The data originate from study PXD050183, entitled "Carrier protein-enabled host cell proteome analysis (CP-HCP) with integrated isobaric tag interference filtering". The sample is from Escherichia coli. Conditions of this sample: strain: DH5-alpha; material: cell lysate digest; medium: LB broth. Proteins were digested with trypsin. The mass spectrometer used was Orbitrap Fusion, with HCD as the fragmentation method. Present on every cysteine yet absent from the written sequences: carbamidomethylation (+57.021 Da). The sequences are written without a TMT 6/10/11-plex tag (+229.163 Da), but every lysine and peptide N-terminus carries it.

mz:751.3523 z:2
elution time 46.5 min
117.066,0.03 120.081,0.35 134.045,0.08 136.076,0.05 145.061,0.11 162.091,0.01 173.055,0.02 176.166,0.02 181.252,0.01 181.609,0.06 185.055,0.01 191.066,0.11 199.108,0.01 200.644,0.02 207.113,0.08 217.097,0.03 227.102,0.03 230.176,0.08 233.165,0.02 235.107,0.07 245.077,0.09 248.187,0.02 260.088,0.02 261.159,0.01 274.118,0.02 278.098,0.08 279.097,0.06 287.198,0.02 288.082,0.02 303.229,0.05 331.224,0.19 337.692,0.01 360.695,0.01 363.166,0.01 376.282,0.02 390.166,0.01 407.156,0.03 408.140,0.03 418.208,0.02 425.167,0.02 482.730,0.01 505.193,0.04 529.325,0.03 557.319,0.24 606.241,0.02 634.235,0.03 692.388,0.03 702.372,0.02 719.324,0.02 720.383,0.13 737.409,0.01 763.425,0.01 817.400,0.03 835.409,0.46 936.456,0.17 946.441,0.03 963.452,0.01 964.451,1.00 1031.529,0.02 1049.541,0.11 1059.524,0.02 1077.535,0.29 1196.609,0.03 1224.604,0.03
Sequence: TPEYDELFSGD (confidence 0.99)
Modified residues: only the fixed ones
Molecular formula: C64[13C]4H97N12[15N]O25
Theoretical neutral mass: 1500.6823 Da
Bond coverage: 9 of 10
Organism: Escherichia coli
Precursor neutral mass: 1500.690 Da
Order taken from the database: P2-E3
Assignments: int. SG-28 = 117.066, imm(F) = 120.081, y1 = 134.045, imm(Y) = 136.076, int. SG = 145.061, y2-18 = 173.055, y2 = 191.066, int. PE-28 = 199.108, int. FS-28 = 207.113, int. FS-18 = 217.097, int. PE = 227.102, int. LF-28 = 233.165, int. FS = 235.107, int. DE = 245.077, y3-18 = 260.088, int. LF = 261.159, y3 = 278.098, int. YD = 279.097, b1 = 331.224, int. PEY = 390.166, y4-18 = 407.156, int. EYD = 408.140, y4 = 425.167, int. PEYD = 505.193, a3 = 529.325, b3 = 557.319, int. PEYDE = 634.235, a4 = 692.388, b4-18 = 702.372, b4 = 720.383, b5-18 = 817.400, b5 = 835.409, a6 = 936.456, b6-18 = 946.441, b6 = 964.451, a7 = 1049.541, b7-18 = 1059.524, b7 = 1077.535, a8 = 1196.609, b8 = 1224.604